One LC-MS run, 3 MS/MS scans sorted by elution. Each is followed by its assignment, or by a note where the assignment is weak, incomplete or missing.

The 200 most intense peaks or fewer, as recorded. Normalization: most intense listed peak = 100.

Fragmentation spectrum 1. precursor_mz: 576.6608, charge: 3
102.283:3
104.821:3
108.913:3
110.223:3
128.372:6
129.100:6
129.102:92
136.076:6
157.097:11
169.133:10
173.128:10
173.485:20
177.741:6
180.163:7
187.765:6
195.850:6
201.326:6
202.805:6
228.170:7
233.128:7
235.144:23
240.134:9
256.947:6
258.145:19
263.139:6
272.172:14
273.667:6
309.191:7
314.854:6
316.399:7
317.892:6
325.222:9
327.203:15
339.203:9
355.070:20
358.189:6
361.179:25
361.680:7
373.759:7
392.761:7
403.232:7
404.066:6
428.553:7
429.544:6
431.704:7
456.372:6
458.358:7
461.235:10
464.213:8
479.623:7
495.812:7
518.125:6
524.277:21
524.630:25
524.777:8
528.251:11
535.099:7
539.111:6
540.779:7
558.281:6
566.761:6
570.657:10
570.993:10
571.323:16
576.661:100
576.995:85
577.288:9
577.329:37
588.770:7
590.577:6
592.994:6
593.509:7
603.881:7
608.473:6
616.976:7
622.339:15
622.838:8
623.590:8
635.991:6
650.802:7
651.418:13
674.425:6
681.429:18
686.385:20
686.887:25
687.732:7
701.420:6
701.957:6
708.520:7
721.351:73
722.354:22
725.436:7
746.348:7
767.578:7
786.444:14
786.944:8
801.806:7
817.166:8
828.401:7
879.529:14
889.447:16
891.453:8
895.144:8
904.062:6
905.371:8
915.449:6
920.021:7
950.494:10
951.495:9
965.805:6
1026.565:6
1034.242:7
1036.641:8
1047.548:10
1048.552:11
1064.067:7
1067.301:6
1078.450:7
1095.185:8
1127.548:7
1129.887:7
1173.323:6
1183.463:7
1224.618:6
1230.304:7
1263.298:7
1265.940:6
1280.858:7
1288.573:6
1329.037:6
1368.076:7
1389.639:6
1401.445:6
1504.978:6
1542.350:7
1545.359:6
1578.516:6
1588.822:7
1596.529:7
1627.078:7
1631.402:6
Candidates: no confident match

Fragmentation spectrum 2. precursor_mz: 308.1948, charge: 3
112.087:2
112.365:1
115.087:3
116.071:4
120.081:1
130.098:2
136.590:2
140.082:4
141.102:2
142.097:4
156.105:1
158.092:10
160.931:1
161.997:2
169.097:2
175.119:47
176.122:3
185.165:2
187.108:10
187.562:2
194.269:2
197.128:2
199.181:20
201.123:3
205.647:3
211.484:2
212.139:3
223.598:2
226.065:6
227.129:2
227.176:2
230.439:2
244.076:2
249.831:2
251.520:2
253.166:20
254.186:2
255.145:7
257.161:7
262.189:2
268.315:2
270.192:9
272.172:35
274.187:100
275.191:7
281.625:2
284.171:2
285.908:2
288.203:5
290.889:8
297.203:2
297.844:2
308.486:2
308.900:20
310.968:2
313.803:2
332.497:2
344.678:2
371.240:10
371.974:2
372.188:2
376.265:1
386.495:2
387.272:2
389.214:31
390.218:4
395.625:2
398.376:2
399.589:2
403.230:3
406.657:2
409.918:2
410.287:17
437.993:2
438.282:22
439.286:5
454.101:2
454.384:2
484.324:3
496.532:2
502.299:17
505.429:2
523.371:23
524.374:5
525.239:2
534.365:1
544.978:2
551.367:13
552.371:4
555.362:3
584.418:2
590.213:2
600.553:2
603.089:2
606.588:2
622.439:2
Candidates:
1) RRPAAVPR (very weak)
Marked peaks: 175.119 is y1+; 272.172 is y2+; 136.590 is y2++; 371.240 is y3+; 257.161 is y5++; 158.092 is y1-NH3+; 255.145 is y2-NH3+; 112.087 is immonium R-NH3; 176.122 is y1+ isotope

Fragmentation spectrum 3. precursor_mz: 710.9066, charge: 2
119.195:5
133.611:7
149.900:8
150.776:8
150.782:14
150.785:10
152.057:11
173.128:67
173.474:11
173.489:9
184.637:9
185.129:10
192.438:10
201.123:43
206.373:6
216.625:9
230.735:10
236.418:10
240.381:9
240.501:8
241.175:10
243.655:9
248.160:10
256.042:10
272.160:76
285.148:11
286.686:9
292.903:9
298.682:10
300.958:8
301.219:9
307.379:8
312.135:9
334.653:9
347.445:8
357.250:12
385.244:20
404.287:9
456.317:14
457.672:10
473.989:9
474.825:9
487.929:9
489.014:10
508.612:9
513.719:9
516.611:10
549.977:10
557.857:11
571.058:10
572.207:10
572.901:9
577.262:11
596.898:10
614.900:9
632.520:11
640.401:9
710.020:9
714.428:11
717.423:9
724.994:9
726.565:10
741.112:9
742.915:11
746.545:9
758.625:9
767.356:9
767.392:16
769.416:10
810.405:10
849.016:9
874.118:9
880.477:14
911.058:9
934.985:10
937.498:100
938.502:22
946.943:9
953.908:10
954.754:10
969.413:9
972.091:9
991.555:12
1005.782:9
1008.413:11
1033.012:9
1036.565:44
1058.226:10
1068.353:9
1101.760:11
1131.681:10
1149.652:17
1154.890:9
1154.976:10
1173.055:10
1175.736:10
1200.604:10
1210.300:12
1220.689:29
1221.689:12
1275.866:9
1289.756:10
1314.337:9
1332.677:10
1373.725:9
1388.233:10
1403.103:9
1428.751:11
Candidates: none found

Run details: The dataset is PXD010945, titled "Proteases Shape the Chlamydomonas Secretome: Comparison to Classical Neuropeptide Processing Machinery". The sample is from Chlamydomonas reinhardtii. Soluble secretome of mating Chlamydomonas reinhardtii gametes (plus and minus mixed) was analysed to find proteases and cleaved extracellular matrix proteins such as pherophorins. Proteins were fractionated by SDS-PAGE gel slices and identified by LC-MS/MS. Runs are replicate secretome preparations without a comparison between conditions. Recorded for this sample: material: soluble secretome of mating gametes; extract: SDS-PAGE gel slice, tryptic digest. Protease: trypsin. Acquired on Orbitrap Fusion.